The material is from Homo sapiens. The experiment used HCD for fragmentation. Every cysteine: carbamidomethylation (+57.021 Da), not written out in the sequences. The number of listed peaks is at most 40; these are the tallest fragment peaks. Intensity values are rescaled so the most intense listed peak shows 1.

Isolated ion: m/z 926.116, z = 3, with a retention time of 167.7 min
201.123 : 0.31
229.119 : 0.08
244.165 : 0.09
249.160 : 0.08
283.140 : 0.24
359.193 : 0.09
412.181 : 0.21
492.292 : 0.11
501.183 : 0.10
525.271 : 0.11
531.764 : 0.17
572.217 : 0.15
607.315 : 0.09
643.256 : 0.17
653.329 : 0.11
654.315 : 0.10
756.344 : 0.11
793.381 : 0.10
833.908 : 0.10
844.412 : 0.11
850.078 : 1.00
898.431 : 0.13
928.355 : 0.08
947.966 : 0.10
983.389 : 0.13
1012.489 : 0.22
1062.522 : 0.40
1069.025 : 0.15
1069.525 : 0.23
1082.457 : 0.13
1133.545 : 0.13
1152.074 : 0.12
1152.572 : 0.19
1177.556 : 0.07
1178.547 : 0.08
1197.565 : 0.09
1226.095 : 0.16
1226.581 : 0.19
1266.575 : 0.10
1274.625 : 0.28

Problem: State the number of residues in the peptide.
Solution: 24 residues in total.

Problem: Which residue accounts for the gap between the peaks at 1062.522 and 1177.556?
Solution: It works out to 115.034, which fits aspartate (D) (residue mass 115.027).

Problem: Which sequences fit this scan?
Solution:
* EVPGQEIEVEVFDKDPDKDDFLGR, very high, 99%

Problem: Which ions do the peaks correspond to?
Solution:
* 492.292 = y4
* 607.315 = y5 +D
* 1062.522 = y9
* 531.764 = y9++
* 1177.556 = y10 +D
* 653.329 = y11++ +K
* 833.908 = y14++ +VFD
* 898.431 = y15++ +E
* 947.966 = y16++ +V
* 1012.489 = y17++ +E
* 1069.025 = y18++ +I
* 1133.545 = y19++ +E
* 1197.565 = y20++ +Q
* 1226.095 = y21++ +G
* 1274.625 = y22++ +P
* 850.078 = y22+++
* 229.119 = b2 +EV
* 201.123 = a2
* 283.140 = int PGQ
* 412.181 = int PGQE
* 525.271 = int PGQEI
* 654.315 = int PGQEIE
* 1069.525 = y18++ M+1